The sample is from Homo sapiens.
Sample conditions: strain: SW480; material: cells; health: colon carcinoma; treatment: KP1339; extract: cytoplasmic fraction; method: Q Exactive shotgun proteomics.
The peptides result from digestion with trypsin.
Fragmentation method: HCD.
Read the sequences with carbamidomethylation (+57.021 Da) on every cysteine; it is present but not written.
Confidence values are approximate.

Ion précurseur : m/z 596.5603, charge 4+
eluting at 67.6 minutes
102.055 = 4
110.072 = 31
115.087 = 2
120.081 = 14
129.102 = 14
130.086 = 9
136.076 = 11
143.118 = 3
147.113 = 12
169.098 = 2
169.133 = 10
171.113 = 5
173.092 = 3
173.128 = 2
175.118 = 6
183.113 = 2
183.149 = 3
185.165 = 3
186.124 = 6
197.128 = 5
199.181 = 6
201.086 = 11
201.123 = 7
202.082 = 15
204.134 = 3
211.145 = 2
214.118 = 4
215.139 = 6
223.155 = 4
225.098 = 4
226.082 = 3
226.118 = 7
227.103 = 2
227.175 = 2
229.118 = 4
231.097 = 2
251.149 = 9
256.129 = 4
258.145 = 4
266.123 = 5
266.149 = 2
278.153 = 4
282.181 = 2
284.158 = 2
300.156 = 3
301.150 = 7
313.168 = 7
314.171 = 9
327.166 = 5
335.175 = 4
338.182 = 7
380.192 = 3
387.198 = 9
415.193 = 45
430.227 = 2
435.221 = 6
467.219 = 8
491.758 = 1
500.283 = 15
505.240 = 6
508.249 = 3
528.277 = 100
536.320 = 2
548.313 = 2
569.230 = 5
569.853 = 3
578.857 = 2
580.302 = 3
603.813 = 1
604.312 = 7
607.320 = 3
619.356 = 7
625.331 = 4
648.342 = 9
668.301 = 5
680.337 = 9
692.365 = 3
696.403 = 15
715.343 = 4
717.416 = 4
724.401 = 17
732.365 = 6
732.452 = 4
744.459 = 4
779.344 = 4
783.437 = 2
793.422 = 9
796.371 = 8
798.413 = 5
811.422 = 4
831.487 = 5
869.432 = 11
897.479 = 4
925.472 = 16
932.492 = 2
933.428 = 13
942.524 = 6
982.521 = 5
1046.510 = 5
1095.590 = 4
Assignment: REEIPVSNVAELLHQVSM[Oxidation]GMK (confidence 0.98)
PTMs: oxidation on M18
Monoisotopic mass: 2382.2036 Da
Error: +3.6 ppm
Intensity explained: 74%
Cleavages seen: 15 of 20
Source protein: Tyrosine-protein kinase ZAP-70 (ZAP70, P43403)
Location: 430-450
Measured neutral mass: 2382.212 Da
Stretches of unproven order: R1-E3, Q15-M18
Peak annotations: E immonium at 102.055, H immonium at 110.072, y1-H2O+ at 129.102, y1-NH3+ at 130.086, int VA-CO at 143.118, y1+ at 147.113, int PV-CO at 169.133, int VA at 171.113, int AE-CO at 173.092, int IP-CO at 183.149, int NV-CO at 186.124, int PV at 197.128, int LL-CO at 199.181, int AE at 201.086, int SN at 202.082, int IP at 211.145, int NV at 214.118, int LH-CO at 223.155, int LL at 227.175, int LH at 251.149, b4-NH3++ at 256.129, int HQ at 266.123, int PVS-H2O at 266.149, y2+ at 278.153, int PVS at 284.158, int VAE at 300.156, int VSN at 301.150, b5++ at 313.168, int AEL at 314.171, y3+ at 335.175, b3+ at 415.193, y8-CH4SO++ at 435.221, y8++ at 467.219, a4+ at 500.283, y5-CH4SO+ at 505.240, b4+ at 528.277, y10++ at 580.302, b11-H2O++ at 603.813, y6-CH4SO+ at 604.312, b5-H2O+ at 607.320, b5+ at 625.331, y12-CH4SO++ at 648.342, y12++ at 680.337, a6+ at 696.403, b6+ at 724.401, y7-NH3+ at 779.344, a7+ at 783.437, b7-H2O+ at 793.422, y7+ at 796.371, b7+ at 811.422, y8-CH4SO+ at 869.432, a8+ at 897.479, b8+ at 925.472, y8+ at 933.428, y9+ at 1046.510, b10+ at 1095.590